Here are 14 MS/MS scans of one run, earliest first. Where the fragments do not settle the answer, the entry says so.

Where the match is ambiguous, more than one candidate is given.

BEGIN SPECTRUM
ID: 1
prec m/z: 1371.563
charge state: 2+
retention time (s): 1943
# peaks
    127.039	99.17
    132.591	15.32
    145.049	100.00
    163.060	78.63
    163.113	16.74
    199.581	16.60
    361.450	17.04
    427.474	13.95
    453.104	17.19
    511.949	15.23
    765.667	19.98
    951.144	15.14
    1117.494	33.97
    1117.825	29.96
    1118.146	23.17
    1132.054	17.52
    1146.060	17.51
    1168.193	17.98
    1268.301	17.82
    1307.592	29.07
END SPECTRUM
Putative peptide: no reliable match

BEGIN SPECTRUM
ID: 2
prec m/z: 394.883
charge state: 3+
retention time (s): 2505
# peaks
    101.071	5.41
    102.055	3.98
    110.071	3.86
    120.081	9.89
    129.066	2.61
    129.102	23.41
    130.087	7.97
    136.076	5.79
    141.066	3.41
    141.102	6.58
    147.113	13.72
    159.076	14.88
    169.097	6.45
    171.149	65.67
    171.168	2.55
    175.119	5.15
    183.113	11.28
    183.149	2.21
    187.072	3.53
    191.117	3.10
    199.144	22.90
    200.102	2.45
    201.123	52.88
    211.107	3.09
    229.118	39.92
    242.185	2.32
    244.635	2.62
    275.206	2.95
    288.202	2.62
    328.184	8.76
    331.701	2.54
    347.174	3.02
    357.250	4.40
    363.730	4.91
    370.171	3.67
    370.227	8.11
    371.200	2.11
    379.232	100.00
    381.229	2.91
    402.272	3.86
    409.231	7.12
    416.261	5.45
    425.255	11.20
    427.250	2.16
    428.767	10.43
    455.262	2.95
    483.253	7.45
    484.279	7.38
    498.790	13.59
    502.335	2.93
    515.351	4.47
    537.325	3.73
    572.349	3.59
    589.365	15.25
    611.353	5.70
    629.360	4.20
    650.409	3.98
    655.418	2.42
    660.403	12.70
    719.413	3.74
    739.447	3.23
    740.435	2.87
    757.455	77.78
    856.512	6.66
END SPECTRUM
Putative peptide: DAFAQIKPHR
Match probability: 65%
Peak identities:
* 101.071 = imm(Q)
* 110.071 = imm(H)
* 120.081 = imm(F)
* 159.076 = a2
* 175.119 = y1
* 187.072 = b2
* 381.229 = y6-NH3^2
* 409.231 = y3
* 425.255 = y7^2
* 498.790 = y8^2
* 537.325 = y4
* 650.409 = y5
Likely co-fragmented peptide: VVEVPASNLKK (3+), giving y1 147.113, b2 199.144, y2 275.206, b3 328.184, y4 502.335, y5 589.365, y6 660.403, y7 757.455

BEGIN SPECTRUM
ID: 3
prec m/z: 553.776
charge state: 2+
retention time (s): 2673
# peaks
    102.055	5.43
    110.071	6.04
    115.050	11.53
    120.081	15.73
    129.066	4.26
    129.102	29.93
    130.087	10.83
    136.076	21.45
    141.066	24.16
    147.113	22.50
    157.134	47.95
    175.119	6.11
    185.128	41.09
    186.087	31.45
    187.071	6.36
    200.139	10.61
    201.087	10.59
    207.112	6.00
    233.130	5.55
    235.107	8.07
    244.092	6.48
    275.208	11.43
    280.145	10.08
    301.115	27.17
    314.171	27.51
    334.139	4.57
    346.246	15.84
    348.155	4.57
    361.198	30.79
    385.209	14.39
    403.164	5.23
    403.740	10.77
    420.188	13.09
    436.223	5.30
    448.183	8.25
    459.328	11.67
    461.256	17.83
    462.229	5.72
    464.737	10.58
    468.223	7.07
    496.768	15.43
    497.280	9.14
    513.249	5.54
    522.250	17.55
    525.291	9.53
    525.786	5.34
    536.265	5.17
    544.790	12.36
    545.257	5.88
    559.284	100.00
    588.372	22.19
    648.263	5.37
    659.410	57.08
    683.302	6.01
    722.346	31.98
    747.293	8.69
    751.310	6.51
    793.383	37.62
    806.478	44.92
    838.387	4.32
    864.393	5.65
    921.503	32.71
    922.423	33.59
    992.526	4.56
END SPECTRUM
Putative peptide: ALEAYPGRTE
Match probability: 85%
Elemental formula: C48H75N13O17; Stretches of unproven order: A1-L2, G7-E10
Peak identities:
* 102.055 = imm(E)
* 136.076 = imm(Y)
* 157.134 = a2
* 185.128 = b2
* 280.145 = y5^2
* 314.171 = b3
* 385.209 = b4
* 462.229 = y4
* 559.284 = y5
* 722.346 = y6
* 793.383 = y7
* 922.423 = y8
Likely co-fragmented peptide: GGADFAEIAKK (2+), giving b2 115.050, y1 147.113, b3 186.087, y2 275.208, b4 301.115, y3 346.246, b5 448.183, y4 459.328, y5 588.372, b7 648.263, y6 659.410, y7 806.478, y8 921.503

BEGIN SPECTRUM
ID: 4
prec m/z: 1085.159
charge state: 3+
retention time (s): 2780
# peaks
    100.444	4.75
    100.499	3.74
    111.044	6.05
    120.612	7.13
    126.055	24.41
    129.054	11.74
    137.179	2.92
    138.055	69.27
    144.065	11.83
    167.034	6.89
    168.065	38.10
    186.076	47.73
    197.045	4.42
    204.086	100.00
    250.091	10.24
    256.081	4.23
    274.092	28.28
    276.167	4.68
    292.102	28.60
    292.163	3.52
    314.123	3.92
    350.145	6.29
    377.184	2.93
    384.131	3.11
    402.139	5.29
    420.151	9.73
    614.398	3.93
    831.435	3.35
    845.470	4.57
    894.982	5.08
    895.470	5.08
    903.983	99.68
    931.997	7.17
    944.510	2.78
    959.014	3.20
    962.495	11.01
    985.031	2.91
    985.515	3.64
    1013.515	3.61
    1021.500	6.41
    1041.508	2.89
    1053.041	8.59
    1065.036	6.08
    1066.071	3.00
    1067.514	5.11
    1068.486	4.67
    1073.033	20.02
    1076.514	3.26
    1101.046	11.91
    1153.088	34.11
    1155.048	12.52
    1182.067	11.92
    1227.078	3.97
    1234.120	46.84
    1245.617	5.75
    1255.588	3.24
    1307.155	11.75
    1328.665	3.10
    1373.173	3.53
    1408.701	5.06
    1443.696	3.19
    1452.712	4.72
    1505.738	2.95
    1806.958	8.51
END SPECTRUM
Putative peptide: unidentified

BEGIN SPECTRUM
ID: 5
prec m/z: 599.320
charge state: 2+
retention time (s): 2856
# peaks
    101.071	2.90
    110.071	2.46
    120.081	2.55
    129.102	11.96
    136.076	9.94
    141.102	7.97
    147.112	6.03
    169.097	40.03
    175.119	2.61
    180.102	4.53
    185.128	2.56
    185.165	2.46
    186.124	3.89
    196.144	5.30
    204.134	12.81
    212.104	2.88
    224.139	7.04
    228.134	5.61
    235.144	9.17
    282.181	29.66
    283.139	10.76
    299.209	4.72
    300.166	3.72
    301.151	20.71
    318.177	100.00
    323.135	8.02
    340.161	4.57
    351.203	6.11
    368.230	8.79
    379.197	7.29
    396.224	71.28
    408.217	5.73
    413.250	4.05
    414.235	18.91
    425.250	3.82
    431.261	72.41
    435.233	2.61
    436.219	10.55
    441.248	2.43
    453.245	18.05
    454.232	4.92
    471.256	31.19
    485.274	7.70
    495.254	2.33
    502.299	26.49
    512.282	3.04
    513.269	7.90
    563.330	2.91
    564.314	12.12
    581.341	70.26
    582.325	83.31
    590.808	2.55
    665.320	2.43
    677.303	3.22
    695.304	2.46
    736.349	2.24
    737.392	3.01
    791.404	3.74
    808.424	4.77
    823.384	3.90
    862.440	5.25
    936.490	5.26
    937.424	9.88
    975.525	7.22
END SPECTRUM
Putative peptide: unknown

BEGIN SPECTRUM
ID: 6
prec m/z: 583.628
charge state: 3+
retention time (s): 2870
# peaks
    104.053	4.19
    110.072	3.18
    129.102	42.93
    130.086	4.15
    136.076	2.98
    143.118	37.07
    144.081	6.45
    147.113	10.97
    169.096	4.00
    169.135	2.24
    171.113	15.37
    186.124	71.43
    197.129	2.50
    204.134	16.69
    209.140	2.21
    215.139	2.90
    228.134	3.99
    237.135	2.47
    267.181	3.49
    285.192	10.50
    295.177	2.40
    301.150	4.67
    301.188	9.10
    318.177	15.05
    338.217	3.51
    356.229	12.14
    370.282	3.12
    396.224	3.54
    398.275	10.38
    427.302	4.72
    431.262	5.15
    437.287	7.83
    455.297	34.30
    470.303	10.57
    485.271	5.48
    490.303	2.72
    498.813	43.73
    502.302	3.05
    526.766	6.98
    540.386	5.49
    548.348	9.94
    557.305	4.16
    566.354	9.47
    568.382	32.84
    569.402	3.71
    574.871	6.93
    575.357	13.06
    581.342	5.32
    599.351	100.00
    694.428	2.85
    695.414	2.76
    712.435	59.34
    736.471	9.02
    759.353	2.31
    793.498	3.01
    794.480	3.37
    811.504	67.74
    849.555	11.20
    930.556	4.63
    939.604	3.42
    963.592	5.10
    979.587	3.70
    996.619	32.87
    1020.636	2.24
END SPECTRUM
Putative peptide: EIYKGQMDNINAAPGK
Match probability: 35%
Peak identities:
* 104.053 = imm(M)
* 129.102 = y1-H2O
* 130.086 = y1-NH3
* 136.076 = imm(Y)
* 147.113 = y1
* 186.124 = y2-H2O
* 204.134 = y2
* 215.139 = a2
* 301.188 = y3
* 557.305 = y6
Likely co-fragmented peptide: AVGKVIPALNGK (2+), giving b2 171.113, b3 228.134, y3 318.177, b4 356.229, y4 431.262, b5 455.297, y5 502.302, b6 568.382, y6 599.351, y7 712.435, b8 736.471, y8 811.504, b9 849.555, y9 939.604, y10 996.619

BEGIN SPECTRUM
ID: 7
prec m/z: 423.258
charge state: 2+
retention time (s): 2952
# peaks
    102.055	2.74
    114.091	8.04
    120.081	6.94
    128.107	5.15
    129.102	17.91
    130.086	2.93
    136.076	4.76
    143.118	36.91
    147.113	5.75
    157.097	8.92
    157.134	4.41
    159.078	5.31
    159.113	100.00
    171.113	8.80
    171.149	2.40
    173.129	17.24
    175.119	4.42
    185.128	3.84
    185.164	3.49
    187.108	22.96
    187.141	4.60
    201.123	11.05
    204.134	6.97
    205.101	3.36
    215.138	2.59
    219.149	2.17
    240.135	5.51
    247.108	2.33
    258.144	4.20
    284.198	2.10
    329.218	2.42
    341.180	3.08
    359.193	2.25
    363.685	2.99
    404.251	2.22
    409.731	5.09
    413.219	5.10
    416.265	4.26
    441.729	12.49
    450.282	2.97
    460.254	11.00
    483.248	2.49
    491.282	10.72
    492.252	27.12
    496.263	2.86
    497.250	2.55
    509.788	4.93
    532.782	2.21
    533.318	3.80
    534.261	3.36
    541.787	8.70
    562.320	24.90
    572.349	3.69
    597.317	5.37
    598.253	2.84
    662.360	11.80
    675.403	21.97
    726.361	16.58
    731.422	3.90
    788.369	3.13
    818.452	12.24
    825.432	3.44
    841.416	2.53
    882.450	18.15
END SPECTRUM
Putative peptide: GIIASSIGK
Match probability: 90%
Elemental formula: C37H68N10O12; Protein match: CTP synthase (pyrG, A0A6N2SFB1); Stretches of unproven order: G1-I2, S6-I7
Peak identities:
* 129.102 = y1-H2O
* 130.086 = y1-NH3
* 143.118 = a2
* 147.113 = y1
* 171.113 = b2
* 187.108 = y2-NH3
* 204.134 = y2
* 240.135 = int SIG-H2O
* 258.144 = int SIG
* 284.198 = b3
* 359.193 = int IASS
* 404.251 = y4
* 491.282 = y5
* 562.320 = y6
* 675.403 = y7
Likely co-fragmented peptide: SVVTGVEM(+15.99)FRK (3+), giving y3 450.282, y4 597.317, y5 726.361, y6 825.432, y7 882.450

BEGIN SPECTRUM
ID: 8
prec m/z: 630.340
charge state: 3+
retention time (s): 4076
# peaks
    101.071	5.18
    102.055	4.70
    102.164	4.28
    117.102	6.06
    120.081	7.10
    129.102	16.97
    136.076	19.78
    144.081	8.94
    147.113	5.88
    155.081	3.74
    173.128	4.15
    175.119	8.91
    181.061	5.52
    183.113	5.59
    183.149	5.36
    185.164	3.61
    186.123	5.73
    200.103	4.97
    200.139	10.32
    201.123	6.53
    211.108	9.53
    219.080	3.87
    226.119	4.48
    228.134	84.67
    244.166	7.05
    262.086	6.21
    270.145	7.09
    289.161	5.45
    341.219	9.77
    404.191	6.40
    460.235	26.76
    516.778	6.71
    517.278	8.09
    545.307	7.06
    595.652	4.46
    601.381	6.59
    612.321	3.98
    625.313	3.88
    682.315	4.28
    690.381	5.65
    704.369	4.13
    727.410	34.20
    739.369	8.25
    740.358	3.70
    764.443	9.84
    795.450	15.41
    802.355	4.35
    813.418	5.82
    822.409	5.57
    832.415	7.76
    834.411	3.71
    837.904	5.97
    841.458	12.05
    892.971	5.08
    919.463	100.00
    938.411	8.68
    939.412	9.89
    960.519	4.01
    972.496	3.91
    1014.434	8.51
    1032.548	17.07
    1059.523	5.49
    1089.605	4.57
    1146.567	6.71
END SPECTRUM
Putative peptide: no confident match

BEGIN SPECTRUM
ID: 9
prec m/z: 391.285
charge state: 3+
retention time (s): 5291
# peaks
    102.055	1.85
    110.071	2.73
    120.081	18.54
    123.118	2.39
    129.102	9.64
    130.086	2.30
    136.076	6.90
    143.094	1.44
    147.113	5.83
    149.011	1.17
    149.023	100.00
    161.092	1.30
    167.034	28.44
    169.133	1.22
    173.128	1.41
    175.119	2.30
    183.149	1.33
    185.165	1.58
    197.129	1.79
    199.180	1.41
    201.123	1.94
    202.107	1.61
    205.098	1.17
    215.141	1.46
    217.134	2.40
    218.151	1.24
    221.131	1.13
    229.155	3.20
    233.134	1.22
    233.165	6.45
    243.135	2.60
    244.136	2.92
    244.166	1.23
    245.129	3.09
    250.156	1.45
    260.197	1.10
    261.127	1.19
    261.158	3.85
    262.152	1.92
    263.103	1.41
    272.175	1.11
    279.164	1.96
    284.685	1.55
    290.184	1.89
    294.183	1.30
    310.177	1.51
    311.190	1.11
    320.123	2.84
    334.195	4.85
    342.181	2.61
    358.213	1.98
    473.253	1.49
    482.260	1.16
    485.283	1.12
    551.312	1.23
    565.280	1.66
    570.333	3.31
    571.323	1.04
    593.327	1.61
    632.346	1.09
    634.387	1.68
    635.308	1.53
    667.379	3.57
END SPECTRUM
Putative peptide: unidentified

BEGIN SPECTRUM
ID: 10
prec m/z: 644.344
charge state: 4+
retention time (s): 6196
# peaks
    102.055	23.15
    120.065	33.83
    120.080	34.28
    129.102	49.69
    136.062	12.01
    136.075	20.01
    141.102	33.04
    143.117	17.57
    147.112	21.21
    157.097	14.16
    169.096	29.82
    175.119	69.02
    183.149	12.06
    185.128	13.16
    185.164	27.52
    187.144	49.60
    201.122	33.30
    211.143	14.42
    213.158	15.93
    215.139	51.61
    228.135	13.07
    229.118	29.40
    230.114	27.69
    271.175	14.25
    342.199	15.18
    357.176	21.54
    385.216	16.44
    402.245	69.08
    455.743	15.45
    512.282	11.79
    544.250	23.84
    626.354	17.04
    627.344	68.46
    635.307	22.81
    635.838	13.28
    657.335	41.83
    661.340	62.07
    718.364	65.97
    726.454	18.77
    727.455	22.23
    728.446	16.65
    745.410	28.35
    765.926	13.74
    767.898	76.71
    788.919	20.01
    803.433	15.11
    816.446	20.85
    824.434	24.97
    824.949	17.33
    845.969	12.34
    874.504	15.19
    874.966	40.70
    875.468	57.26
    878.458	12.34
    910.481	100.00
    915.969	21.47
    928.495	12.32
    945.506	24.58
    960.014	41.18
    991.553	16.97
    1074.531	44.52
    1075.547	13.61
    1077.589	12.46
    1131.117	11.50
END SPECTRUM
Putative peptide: unknown

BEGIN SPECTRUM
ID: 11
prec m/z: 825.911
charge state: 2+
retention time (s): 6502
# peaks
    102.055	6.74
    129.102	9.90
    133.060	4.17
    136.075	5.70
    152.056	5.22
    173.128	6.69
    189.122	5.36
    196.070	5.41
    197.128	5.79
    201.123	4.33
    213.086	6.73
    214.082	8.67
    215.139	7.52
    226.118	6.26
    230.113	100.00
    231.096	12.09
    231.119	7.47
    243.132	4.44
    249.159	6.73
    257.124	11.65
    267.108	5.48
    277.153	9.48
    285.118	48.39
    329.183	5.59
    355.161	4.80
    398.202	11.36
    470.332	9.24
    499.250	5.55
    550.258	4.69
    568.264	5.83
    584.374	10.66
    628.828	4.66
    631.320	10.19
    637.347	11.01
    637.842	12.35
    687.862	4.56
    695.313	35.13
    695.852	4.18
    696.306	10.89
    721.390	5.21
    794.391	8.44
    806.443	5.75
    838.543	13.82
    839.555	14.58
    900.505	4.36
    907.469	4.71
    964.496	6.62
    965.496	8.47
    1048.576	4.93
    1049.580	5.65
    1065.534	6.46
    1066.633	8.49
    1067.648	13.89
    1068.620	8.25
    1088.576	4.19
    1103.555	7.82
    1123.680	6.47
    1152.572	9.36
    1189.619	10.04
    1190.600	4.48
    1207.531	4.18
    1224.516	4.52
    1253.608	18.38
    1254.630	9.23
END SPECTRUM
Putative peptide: not identified

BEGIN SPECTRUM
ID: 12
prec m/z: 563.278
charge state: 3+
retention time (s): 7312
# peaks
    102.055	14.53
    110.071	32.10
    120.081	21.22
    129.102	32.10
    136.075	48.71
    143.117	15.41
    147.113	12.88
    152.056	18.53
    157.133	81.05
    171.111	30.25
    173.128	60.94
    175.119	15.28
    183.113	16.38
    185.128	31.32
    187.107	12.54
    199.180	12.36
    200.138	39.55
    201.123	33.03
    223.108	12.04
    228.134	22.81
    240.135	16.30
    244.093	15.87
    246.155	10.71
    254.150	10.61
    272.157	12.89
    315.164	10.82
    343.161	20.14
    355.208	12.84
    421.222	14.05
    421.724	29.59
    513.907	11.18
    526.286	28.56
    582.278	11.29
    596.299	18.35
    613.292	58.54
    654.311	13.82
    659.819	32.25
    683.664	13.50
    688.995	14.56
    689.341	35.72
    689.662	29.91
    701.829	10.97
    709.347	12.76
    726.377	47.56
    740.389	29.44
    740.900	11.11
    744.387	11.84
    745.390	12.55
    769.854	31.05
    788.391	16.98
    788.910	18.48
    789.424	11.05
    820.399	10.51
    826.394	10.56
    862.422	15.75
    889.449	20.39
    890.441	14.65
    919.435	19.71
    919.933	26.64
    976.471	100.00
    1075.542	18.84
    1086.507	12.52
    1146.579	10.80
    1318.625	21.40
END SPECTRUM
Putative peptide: no confident match
Several fragments fit a peptide of similar m/z: IGTVGDAVSYIEEHAK (3+), giving y1 147.113, b2 171.111, y3 355.208, y5 613.292, y6 726.377, y8 976.471, y9 1075.542, y10 1146.579, y12 1318.625

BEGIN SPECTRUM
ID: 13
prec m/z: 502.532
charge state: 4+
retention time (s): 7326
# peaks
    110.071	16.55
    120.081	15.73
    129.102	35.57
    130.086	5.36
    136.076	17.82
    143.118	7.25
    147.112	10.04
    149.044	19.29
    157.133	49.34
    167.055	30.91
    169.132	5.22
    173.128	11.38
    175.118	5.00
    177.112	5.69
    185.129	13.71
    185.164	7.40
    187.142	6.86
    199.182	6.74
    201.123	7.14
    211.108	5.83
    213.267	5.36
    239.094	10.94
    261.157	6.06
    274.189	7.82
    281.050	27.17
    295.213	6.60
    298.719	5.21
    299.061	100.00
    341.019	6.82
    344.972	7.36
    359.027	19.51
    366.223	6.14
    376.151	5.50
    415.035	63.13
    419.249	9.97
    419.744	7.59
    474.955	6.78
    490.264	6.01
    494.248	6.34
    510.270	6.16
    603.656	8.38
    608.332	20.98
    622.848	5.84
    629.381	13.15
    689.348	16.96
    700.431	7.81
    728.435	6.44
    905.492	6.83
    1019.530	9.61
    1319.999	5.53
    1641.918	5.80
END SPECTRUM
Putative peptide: none found

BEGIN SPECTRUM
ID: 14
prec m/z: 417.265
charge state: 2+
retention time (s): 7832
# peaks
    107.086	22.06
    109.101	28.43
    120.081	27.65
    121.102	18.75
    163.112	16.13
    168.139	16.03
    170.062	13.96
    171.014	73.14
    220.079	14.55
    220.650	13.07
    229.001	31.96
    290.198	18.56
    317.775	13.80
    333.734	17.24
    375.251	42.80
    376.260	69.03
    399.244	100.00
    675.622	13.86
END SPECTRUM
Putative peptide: unidentified

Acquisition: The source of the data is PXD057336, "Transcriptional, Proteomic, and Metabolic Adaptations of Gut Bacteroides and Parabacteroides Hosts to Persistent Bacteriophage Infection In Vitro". Digested with trypsin. Setup: Orbitrap Exploris 480, HCD.